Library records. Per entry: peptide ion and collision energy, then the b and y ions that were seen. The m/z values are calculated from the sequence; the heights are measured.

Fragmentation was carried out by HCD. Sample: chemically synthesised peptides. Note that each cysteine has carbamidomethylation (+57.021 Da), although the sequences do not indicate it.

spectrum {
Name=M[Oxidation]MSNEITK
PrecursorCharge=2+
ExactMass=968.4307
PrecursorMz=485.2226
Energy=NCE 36
{147.113, 91} (y1)
{248.160, 100} (y2)
{279.083, 18} (b2)
{361.245, 30} (y3)
{366.115, 4} (b3)
{490.287, 11} (y4)
{604.330, 21} (y5)
{609.201, 8} (b5)
{691.362, 68} (y6)
{822.403, 15} (y7)
}

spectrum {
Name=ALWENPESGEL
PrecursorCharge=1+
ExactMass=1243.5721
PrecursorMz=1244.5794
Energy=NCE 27
{185.128, 1} (b2)
{371.208, 4} (b3)
{405.198, 4} (y4)
{614.293, 9} (b5)
{631.293, 100} (y6)
{711.346, 4} (b6)
{745.336, 18} (y7)
{840.389, 5} (b7)
{874.379, 3} (y8)
{927.421, 11} (b8)
{984.442, 7} (b9)
{1060.458, 6} (y9)
{1113.485, 11} (b10)
}

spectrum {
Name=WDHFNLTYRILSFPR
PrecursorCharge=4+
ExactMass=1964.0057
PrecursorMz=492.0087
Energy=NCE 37
{136.589, 4} (y2^2+)
{175.119, 24} (y1)
{272.172, 43} (y2)
{419.240, 12} (y3)
{439.172, 13} (b3)
{444.774, 6} (y7^2+)
{506.272, 39} (y4)
{526.306, 53} (y8^2+)
{555.307, 8} (y13^3+)
{576.830, 100} (y9^2+)
{619.356, 25} (y5)
{633.372, 39} (y10^2+)
{690.393, 59} (y11^2+)
{700.284, 8} (b5)
{732.440, 21} (y6)
{763.928, 66} (y12^2+)
}

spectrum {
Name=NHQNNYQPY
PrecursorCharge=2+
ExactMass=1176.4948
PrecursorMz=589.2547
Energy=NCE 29
{182.081, 3} (y1)
{279.134, 100} (y2)
{380.168, 3} (b3)
{386.162, 4} (b6^2+)
{450.191, 3} (b7^2+)
{494.211, 3} (b4)
{608.254, 6} (b5)
{771.317, 15} (b6)
{899.375, 50} (b7)
}

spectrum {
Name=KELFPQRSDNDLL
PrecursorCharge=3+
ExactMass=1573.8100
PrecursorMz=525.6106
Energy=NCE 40
{132.102, 100} (y1)
{245.186, 6} (y2)
{258.145, 24} (b2)
{371.229, 30} (b3)
{450.259, 3} (b7^2+)
{518.297, 26} (b4)
{551.288, 13} (b9^2+)
{608.309, 11} (b10^2+)
{665.823, 34} (b11^2+)
{1330.639, 5} (b11)
}

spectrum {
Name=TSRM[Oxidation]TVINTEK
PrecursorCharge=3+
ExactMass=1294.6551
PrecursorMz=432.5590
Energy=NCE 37
{147.113, 59} (y1)
{189.087, 8} (b2)
{246.615, 8} (b4^2+)
{276.155, 46} (y2)
{297.139, 10} (b5^2+)
{345.188, 24} (b3)
{377.203, 66} (y3)
{491.246, 100} (y4)
{492.223, 32} (b4)
{593.271, 63} (b5)
{604.330, 91} (y5)
{692.340, 22} (b6)
{703.398, 10} (y6)
}

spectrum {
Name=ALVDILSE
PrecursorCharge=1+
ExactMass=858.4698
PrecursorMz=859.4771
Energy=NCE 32
{148.060, 1} (y1)
{185.128, 39} (b2)
{235.092, 8} (y2)
{284.197, 13} (b3)
{348.177, 5} (y3)
{399.224, 100} (b4)
{461.261, 1} (y4)
{512.308, 44} (b5)
{625.392, 7} (b6)
{712.424, 2} (b7)
}

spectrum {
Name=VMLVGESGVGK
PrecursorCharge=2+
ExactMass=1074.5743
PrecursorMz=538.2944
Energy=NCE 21
{204.134, 6} (y2)
{231.116, 82} (b2)
{344.200, 53} (b3)
{360.224, 2} (y4)
{423.240, 28} (y9^2+)
{443.269, 25} (b4)
{447.256, 5} (y5)
{488.760, 11} (y10^2+)
{500.290, 3} (b5)
{576.299, 7} (y6)
{629.333, 2} (b6)
{633.320, 87} (y7)
{732.389, 61} (y8)
{845.473, 100} (y9)
{872.455, 3} (b9)
{976.513, 8} (y10)
}

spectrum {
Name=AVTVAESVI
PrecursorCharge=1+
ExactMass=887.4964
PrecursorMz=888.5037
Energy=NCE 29
{171.113, 2} (b2)
{272.160, 6} (b3)
{318.202, 3} (y3)
{371.229, 13} (b4)
{442.266, 5} (b5)
{571.309, 100} (b6)
{658.341, 11} (b7)
{757.409, 15} (b8)
}

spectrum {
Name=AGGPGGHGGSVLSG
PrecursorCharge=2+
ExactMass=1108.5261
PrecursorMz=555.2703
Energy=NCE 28
{129.066, 2} (b2)
{163.071, 100} (y2)
{186.087, 2} (b3)
{276.155, 26} (y3)
{340.162, 1} (b5)
{417.696, 26} (b11^2+)
{462.730, 10} (y11^2+)
{474.238, 42} (b12^2+)
{491.241, 9} (y12^2+)
{517.754, 38} (b13^2+)
{519.752, 2} (y13^2+)
{534.242, 5} (b7)
{591.263, 1} (b8)
{648.285, 3} (b9)
{735.317, 8} (b10)
{770.379, 2} (y9)
{827.401, 1} (y10)
{834.385, 78} (b11)
{924.453, 1} (y11)
{947.469, 88} (b12)
}

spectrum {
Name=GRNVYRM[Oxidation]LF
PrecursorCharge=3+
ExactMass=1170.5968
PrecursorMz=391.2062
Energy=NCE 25
{166.086, 40} (y1)
{214.130, 2} (b2)
{279.170, 2} (y2)
{328.173, 20} (b3)
{373.706, 23} (b6^2+)
{427.241, 18} (b4)
{447.224, 100} (b7^2+)
{503.766, 97} (b8^2+)
{557.795, 14} (y8^2+)
{582.307, 13} (y4)
{745.370, 8} (y5)
}

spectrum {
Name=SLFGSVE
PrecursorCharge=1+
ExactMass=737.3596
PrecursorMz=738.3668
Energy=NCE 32
{148.060, 23} (y1)
{201.123, 100} (b2)
{247.129, 73} (y2)
{334.161, 8} (y3)
{348.192, 30} (b3)
{391.182, 21} (y4)
{405.213, 19} (b4)
{492.245, 28} (b5)
{538.251, 40} (y5)
}

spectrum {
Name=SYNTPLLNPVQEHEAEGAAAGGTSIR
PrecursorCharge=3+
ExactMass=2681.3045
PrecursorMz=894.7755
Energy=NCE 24
{175.119, 1} (y1)
{251.103, 12} (b2)
{365.146, 7} (b3)
{466.193, 19} (b4)
{590.326, 4} (y6)
{661.363, 4} (y7)
{728.345, 1} (y15^2+)
{732.400, 4} (y8)
{789.414, 2} (b7)
{792.374, 2} (y16^2+)
{803.437, 1} (y9)
{847.413, 4} (b15^2+)
{860.458, 5} (y10)
{890.435, 30} (y18^2+)
{903.457, 2} (b8)
{947.456, 27} (y19^2+)
{989.501, 2} (y11)
{1003.998, 13} (y20^2+)
{1060.538, 11} (y12)
{1109.067, 100} (y22^2+)
{1159.590, 11} (y23^2+)
{1189.581, 2} (y13)
{1216.612, 11} (y24^2+)
{1326.640, 2} (y14)
{1779.862, 1} (y18)
}

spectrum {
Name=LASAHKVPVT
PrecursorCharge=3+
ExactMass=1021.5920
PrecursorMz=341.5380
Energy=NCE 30
{110.071, 20} (Imm-H)
{120.066, 100} (y1)
{185.128, 27} (b2)
{219.134, 5} (y2)
{240.632, 2} (b5^2+)
{272.160, 3} (b3)
{316.187, 14} (y3)
{340.708, 9} (y6^2+)
{354.214, 4} (b7^2+)
{376.227, 2} (y7^2+)
{402.740, 5} (b8^2+)
{415.255, 3} (y4)
{419.743, 5} (y8^2+)
{455.261, 7} (y9^2+)
{480.257, 7} (b5)
{543.350, 6} (y5)
{608.352, 11} (b6)
{680.409, 4} (y6)
{707.420, 12} (b7)
}